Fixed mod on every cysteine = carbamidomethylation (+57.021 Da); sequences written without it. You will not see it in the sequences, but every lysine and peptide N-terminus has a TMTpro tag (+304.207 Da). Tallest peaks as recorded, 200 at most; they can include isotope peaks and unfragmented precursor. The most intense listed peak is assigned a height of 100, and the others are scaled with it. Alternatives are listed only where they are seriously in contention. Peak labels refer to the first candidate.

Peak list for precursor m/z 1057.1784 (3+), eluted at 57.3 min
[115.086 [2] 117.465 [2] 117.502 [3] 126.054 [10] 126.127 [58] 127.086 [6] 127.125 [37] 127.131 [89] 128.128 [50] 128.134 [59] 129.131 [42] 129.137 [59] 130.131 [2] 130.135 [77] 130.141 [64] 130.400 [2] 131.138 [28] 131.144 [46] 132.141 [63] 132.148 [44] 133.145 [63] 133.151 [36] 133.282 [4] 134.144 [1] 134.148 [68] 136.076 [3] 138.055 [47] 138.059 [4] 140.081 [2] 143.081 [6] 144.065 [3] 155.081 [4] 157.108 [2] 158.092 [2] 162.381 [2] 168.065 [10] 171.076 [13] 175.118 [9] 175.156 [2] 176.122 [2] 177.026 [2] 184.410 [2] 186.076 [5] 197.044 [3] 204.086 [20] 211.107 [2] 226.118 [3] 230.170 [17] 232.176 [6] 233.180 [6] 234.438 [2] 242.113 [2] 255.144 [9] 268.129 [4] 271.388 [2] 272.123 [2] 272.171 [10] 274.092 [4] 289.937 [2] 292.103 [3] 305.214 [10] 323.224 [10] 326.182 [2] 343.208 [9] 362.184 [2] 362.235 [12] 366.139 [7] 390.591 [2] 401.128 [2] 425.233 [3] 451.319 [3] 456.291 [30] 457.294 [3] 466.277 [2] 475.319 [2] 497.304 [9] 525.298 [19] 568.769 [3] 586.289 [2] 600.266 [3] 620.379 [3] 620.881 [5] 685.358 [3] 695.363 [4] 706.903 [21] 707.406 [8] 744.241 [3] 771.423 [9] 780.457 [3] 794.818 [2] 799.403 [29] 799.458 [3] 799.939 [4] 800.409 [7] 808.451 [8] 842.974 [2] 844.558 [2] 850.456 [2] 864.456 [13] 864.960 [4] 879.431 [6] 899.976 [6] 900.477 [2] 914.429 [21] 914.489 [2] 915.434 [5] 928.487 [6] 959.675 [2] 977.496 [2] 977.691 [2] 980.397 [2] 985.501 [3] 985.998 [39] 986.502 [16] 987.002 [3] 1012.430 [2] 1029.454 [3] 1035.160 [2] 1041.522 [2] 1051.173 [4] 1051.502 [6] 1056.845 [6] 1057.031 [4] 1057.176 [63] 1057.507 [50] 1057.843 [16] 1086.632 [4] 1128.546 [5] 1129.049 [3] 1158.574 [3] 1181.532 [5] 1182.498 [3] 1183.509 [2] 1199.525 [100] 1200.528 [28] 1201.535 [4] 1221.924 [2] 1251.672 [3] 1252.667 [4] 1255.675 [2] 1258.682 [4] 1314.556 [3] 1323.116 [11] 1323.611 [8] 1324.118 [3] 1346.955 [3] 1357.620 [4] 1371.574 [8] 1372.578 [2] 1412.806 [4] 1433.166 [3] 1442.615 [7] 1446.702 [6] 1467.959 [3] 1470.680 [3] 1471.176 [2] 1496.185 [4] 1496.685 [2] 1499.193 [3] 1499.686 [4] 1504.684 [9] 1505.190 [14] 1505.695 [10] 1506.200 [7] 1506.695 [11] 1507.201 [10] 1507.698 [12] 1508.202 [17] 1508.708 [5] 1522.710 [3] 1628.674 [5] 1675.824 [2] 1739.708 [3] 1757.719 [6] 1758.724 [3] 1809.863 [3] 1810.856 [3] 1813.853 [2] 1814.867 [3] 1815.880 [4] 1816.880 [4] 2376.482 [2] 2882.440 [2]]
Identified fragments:
- tag reporter, 126.127
- tag reporter, 127.125
- tag reporter, 127.131
- tag reporter, 128.128
- tag reporter, 128.134
- tag reporter, 129.131
- tag reporter, 129.137
- tag reporter, 130.131
- tag reporter, 130.135
- tag reporter, 130.141
- tag reporter, 131.138
- tag reporter, 131.144
- tag reporter, 132.141
- tag reporter, 132.148
- tag reporter, 133.145
- tag reporter, 133.151
- tag reporter, 134.144
- tag reporter, 134.148
- immonium Y, 136.076
- P[Oxidation]G-28 internal, 143.081
- y1-18, 157.108
- y1-17, 158.092
- P[Oxidation]G internal, 171.076
- y1, 175.118
- y1 iso1, 176.122
- y2-17, 255.144
- y2, 272.171
- whole tag, 305.214
- y3-17, 326.182
- y3, 343.208
- b1, 362.235
- DP[Oxidation]GD internal, 401.128
- y4, 456.291
- y4 iso1, 457.294
- a2, 497.304
- b2, 525.298
- y11^2, 600.266
- b6^2, 620.881
- y6, 685.358
- b4, 695.363
- b8^2, 706.903
- b8^2 iso1, 707.406
- b9^2, 771.423
- a5, 780.457
- y7, 799.403
- b10^2, 799.939
- y7 iso1, 800.409
- b5, 808.451
- b11^2, 864.456
- b11^2 iso1, 864.960
- b12^2, 899.976
- b12^2 iso1, 900.477
- y8, 914.429
- y8 iso1, 915.434
- b13^2, 928.487
- b14^2, 985.998
- b14^2 iso1, 986.502
- b14^2 iso2, 987.002
- y9-17, 1012.430
- y9, 1029.454
- precursor-18^3, 1051.173
- precursor-18^3 iso1, 1051.502
- precursor^3, 1057.176
- precursor^3 iso1, 1057.507
- precursor^3 iso2, 1057.843
- b17^2, 1128.546
- b17^2 iso1, 1129.049
- y20^2, 1181.532
- y11-17, 1182.498
- y11-17 iso1, 1183.509
- y11, 1199.525
- y11 iso1, 1200.528
- y11 iso2, 1201.535
- y12, 1314.556
- y23^2, 1323.116
- y23^2 iso1, 1323.611
- y23^2 iso2, 1324.118
- b21^2, 1357.620
- y13, 1371.574
- y13 iso1, 1372.578
- b8, 1412.806
- y14, 1442.615
- y16, 1628.674
- y17-18, 1739.708
- y17, 1757.719
- y17 iso1, 1758.724
Candidate peptides:
1) GYP[Oxidation]GLKGDEGEAGDP[Oxidation]GDDNNDIAPR [0.75]
2) something else [0.25]
Precursor neutral mass: 3168.513 Da

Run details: In terms of species, the sample is from Homo sapiens. Digestion enzyme: trypsin. Spectra were recorded on Orbitrap Exploris 480 using HCD fragmentation.